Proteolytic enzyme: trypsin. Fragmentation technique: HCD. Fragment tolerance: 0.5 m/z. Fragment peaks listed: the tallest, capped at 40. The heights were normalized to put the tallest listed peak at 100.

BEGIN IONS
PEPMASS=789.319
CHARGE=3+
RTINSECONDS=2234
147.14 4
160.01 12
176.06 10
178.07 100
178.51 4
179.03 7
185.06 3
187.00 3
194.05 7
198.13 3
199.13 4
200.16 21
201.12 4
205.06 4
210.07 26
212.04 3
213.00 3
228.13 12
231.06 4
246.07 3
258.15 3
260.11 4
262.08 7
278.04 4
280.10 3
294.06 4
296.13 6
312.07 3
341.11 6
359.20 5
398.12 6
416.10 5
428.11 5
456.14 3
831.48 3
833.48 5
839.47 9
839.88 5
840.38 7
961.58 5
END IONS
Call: C[Carbamidomethyl]SQ[Ammonia-loss]SENPSEC[Carbamidomethyl]QDKGEEELEK (very low)
Measured neutral mass: 2364.935 Da
Annotation:
147.14,y1
833.48,y7
961.58,y8
839.47,y14^2+
359.20,b3
258.15,y2-H2O
341.11,b3-H2O
428.11,b4-H2O